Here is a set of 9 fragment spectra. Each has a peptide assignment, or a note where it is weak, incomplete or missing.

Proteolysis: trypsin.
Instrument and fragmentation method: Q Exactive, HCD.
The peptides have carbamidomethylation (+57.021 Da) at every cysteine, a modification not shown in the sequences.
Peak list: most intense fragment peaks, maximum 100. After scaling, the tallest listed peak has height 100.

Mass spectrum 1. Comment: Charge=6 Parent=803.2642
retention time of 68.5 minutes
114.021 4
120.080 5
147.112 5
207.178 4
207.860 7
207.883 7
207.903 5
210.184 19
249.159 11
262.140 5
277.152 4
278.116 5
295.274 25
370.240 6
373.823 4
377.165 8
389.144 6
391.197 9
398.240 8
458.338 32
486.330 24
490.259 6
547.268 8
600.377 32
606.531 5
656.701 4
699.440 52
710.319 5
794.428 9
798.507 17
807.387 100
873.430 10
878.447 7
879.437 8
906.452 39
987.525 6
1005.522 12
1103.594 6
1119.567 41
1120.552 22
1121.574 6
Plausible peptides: none found

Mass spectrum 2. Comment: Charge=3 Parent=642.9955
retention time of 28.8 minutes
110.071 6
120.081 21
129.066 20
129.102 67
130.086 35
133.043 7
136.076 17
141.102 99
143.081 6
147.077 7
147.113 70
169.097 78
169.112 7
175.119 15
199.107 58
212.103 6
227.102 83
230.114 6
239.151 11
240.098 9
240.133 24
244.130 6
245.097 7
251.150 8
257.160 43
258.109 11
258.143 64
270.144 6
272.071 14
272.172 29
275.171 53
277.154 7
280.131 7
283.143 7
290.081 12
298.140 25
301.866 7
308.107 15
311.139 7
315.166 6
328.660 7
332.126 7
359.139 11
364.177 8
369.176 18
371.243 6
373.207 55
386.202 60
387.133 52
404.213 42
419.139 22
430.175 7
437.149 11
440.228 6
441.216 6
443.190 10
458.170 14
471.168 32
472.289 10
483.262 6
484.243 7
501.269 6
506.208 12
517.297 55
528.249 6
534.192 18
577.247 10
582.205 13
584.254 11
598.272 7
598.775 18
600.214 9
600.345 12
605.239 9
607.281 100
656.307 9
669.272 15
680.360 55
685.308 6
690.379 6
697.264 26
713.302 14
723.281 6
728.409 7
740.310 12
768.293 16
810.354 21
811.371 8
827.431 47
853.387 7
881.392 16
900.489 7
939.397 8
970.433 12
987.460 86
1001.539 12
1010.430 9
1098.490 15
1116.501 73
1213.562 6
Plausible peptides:
#1 GAPM[Oxidation]SPVQAATATQQTVPR: probable, 90%
Order not shown by the fragments: G1-A2, P3-V7, Q8-A10, A12-T13
Matched peaks:
b2	129.066
y1	175.119
y2	272.172
y3	371.243
y4	472.289
y9²⁺	501.269
y5	600.345
b7	656.307
y6	728.409
y8	900.489
y9	1001.539

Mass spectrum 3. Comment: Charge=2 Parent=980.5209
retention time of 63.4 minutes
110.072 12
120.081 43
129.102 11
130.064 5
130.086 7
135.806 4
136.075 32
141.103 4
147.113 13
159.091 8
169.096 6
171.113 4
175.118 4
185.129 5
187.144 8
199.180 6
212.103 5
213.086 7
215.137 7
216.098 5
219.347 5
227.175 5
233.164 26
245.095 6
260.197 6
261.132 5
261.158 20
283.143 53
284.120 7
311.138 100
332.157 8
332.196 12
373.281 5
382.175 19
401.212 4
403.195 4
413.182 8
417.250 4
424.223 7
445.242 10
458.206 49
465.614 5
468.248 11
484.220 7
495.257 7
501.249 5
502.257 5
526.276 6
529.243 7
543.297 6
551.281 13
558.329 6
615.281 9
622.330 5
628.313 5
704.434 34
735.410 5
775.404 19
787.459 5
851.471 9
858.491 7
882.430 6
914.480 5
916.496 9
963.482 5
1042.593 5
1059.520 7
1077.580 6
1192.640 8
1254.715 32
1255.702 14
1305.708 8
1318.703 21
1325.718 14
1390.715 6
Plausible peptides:
#1 FYFIAPDALAM[Oxidation]PAYILK: probable, 90%
Order not shown by the fragments: F1-Y2, I4-A5, P6-A10, P12-Y14
Matched peaks:
imm. F	120.081
y1-H2O	129.102
y1-NH3	130.086
imm. Y	136.075
internal AP-CO	141.103
y1	147.113
internal AP	169.096
internal IA	185.129
internal IL-CO	199.180
internal PD	213.086
internal IL	227.175
internal FI-CO	233.164
internal M[Oxidation]P	245.095
y2	260.197
internal FI	261.158
a2	283.143
b2	311.138
internal PAY	332.157
internal FIA	332.196
y3	373.281
internal YFI	424.223
internal PAYI	445.242
b3	458.206
internal PDALA	468.248
internal YFIA	495.257
internal PAYIL	558.329
internal PDALAM[Oxidation]	615.281
y6	704.434
y7	851.471
y12-CH4SO	1254.715
y12	1318.703

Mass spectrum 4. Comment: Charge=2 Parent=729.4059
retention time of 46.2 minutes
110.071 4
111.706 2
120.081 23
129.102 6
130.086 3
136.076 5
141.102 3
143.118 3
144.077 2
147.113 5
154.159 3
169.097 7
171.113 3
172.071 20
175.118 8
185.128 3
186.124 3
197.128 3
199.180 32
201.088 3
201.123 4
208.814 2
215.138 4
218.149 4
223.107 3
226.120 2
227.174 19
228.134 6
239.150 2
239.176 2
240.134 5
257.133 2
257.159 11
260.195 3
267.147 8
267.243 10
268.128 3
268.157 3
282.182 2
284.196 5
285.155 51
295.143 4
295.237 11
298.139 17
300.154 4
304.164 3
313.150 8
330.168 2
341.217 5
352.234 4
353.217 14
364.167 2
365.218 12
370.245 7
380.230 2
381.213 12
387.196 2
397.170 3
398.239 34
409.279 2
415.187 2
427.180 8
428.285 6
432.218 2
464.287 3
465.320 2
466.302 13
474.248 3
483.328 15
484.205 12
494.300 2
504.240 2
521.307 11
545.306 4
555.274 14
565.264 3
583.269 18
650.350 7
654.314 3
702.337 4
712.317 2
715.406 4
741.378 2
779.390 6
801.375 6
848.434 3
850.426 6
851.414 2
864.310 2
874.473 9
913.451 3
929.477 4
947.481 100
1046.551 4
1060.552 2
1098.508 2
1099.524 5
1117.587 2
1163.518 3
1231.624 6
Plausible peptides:
#1 LLNGIPAEEGVFAK: confident, 99%
Order not shown by the fragments: none
Matched peaks:
imm. F	120.081
y1-H2O	129.102
y1-NH3	130.086
internal PA-CO	141.102
internal GI-CO	143.118
internal NG-CO	144.077
y1	147.113
internal PA	169.097
internal GI	171.113
internal NG	172.071
a2	199.180
internal AE	201.088
y2-NH3	201.123
y2	218.149
b2	227.174
internal LN	228.134
internal IPA	282.182
internal LNG	285.155
internal PAE	298.139
internal GVF	304.164
b3	341.217
y3	365.218
a4	370.245
b4-H2O	380.230
b4-NH3	381.213
b4	398.239
internal PAEE	427.180
y4	464.287
y9²⁺	474.248
internal PAEEG	484.205
b5-NH3	494.300
y5	521.307
internal PAEEGV	583.269
y6	650.350
y7	779.390
y8	850.426
y9-H2O	929.477
y9	947.481
y11	1117.587
y12	1231.624

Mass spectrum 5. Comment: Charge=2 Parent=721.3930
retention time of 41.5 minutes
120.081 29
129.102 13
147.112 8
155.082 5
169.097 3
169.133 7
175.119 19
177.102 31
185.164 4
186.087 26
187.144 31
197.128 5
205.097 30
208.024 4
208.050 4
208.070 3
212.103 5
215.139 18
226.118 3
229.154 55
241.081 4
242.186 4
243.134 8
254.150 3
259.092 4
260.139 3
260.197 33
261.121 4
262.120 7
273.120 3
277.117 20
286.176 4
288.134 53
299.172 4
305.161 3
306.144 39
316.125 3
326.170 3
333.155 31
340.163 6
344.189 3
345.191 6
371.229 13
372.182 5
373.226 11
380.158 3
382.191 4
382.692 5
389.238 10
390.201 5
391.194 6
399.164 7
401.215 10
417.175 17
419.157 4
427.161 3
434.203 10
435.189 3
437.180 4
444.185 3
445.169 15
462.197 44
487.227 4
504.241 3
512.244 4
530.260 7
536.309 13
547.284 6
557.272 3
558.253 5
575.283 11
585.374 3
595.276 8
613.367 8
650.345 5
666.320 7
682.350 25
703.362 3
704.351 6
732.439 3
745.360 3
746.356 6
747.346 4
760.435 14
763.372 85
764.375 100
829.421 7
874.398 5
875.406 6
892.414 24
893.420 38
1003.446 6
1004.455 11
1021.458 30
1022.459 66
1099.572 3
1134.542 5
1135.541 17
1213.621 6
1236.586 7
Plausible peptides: no reliable match

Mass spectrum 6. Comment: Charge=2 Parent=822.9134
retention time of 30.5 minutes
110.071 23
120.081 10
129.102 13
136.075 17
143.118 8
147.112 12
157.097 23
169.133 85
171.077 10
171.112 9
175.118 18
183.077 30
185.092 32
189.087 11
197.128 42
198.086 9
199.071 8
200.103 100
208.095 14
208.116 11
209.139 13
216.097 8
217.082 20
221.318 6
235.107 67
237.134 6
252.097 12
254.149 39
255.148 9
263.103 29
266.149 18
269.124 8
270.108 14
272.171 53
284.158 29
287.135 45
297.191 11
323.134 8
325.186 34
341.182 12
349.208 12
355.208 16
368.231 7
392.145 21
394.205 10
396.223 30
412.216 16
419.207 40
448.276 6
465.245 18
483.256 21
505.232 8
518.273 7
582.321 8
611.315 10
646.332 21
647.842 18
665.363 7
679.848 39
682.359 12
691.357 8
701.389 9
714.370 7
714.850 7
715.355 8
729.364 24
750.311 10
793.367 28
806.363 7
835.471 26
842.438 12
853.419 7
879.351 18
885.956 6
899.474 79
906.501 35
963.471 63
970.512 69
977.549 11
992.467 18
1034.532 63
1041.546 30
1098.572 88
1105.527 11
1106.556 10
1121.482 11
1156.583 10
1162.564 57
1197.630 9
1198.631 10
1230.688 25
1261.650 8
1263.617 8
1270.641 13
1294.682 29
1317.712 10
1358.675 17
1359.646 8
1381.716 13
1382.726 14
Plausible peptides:
#1 AQSPVGAAGLM[Oxidation]QVM[Oxidation]PR: confident, 99%
Order not shown by the fragments: A1-Q2, G6-A7, G9-L10
Matched peaks:
y1	175.118
b2-NH3	183.077
b2	200.103
internal PVG	254.149
y2-NH3	255.148
internal SPV-H2O	266.149
b3-H2O	269.124
b3-NH3	270.108
y2	272.171
internal SPV	284.158
b3	287.135
internal PVGA	325.186
internal SPVG	341.182
y3-CH4SO	355.208
internal PVGAA	396.223
internal QSPV	412.216
y3	419.207
b5-H2O	465.245
b5	483.256
y4	518.273
b7	611.315
y5	646.332
y13²⁺	679.848
b8	682.359
y14-NH3²⁺	714.850
y14-NH3²⁺+i	715.355
y6	793.367
y8-CH4SO	899.474
y8	963.471
y9-CH4SO	970.512
y10-CH4SO	1041.546
y11-CH4SO	1098.572
y11	1162.564
y12-CH4SO	1197.630
y12-CH4SO+i	1198.631
y12	1261.650
y13-CH4SO	1294.682
y13	1358.675
y14-CH4SO	1381.716
y14-CH4SO+i	1382.726

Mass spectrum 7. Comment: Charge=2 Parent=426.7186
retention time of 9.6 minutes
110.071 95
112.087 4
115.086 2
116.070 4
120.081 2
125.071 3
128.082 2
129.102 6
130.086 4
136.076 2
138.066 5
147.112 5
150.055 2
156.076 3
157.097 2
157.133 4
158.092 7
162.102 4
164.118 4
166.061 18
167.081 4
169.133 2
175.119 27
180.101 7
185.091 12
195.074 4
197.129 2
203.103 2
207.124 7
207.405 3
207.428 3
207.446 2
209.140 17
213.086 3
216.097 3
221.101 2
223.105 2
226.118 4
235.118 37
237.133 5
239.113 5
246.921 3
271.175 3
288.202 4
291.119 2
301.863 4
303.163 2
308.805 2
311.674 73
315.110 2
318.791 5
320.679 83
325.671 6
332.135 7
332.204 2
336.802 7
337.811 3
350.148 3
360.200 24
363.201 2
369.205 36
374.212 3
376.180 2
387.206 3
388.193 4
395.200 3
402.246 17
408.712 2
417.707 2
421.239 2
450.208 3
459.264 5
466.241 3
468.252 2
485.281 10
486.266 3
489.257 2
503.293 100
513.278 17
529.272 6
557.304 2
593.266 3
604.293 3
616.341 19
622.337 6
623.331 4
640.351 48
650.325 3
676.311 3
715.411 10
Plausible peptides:
#1 DPHTNLR: probable, 95%
Order not shown by the fragments: none
Matched peaks:
imm. H	110.071
imm. R-NH3	112.087
y1-NH3	158.092
y1	175.119
a2	185.091
b2-H2O	195.074
internal PH-CO	207.124
b2	213.086
internal TN	216.097
internal HT-H2O	221.101
internal PH	235.118
internal HT	239.113
y2-NH3	271.175
y2	288.202
y5-H2O²⁺	311.674
y5²⁺	320.679
b3-H2O	332.135
b3	350.148
y6-H2O²⁺	360.200
y6²⁺	369.205
y3	402.246
internal PHTN	450.208
internal HTNL	466.241
y4-H2O	485.281
y4-NH3	486.266
y4	503.293
y5-H2O	622.337
y5	640.351

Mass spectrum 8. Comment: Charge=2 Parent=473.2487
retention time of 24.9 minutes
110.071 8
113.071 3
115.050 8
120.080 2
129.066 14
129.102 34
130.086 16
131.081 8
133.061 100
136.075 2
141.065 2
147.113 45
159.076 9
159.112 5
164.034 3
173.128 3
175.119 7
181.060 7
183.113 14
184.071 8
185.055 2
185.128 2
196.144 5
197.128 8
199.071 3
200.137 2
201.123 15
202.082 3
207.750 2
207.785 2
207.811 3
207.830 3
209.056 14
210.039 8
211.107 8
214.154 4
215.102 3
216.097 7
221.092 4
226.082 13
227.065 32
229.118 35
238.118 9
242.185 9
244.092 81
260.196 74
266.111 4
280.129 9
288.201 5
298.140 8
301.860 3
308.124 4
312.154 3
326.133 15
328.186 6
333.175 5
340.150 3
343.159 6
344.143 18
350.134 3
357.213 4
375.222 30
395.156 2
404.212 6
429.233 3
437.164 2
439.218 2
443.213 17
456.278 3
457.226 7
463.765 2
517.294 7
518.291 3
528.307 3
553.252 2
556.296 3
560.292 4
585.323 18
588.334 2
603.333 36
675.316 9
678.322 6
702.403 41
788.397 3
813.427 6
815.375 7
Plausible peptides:
#1 DQVEVDLK: likely, 70%
#2 something unlisted: unlikely, 30%
Matched peaks:
y1-H2O	129.102
y1-NH3	130.086
y1	147.113
internal VE-CO	201.123
internal VE-H2O	211.107
internal VD	215.102
a2	216.097
b2-H2O	226.082
b2-NH3	227.065
internal VE	229.118
y2-H2O	242.185
b2	244.092
y2	260.196
b3-NH3	326.133
internal VEV	328.186
b3	343.159
internal EVD	344.143
y3-H2O	357.213
y3	375.222
internal VEVD	443.213
y4-H2O	456.278
internal EVDL	457.226
y5-H2O	585.323
y5	603.333
y6	702.403
y7-NH3	813.427

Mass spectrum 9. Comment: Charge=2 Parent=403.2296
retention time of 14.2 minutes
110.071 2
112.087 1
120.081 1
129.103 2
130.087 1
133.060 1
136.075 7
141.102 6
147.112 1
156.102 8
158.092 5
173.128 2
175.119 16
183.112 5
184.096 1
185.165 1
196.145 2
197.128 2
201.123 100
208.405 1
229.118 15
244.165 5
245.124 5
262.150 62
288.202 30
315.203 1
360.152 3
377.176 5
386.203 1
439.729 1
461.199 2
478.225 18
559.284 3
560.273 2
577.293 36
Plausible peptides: no reliable match